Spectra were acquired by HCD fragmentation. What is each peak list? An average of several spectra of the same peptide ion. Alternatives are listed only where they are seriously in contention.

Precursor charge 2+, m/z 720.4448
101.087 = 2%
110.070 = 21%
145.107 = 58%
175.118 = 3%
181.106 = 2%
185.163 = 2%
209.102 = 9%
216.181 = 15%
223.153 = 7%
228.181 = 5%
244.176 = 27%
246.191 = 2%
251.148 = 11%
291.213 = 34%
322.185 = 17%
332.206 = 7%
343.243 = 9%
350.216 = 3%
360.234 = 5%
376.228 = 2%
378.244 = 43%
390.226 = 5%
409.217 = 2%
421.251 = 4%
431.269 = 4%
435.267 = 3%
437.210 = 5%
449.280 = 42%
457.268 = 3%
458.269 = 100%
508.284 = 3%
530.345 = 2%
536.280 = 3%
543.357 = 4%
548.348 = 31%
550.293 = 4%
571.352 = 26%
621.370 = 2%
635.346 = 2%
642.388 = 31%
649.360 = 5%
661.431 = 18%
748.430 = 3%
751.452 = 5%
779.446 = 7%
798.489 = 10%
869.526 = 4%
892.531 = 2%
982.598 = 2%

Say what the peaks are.
291.213: y1 +K[iTRAQ4plex] | 378.244: y2 +S | 449.280: y3 +A | 548.348: y4 +V | 661.431: y5 +L | 798.489: y6 +H | 869.526: y7 +A | 435.267: y7++ | 244.176: b1 +[iTRAQ4plex]-V | 343.243: b2 +V | 458.269: b3 +D | 571.352: b4 +L | 642.388: b5 +A | 779.446: b6 +H | 390.226: b6++ | 892.531: b7 +L | 360.234: y2-H2O | 431.269: y3-H2O | 530.345: y4-H2O | 216.181: a1 | 543.357: a4 | 751.452: a6 | 181.106: int(AH-CO) | 209.102: int(AH) | 223.153: int(HL-CO) | 251.148: int(HL) | 322.185: int(LAH) | 350.216: int(HLV) | 421.251: int(AHLV) | 437.210: int(DLAH) | 110.070: imm H | 145.107: whole tag

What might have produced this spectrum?
[iTRAQ4plex]-VVDLAHLVASK[iTRAQ4plex]
Match confidence: 99%

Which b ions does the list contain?
b1, b2, b3, b4, b5, b6 and b7.

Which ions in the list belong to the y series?
y1, y2, y3, y4, y5, y6 and y7.

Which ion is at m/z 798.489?
m/z 798.489 represents y6, namely the last 6 residues (HLVASK), charge 1+.

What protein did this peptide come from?
Glyceraldehyde-3-phosphate dehydrogenase GAPB, chloroplastic (GAPB, P25857), residues 407 to 417.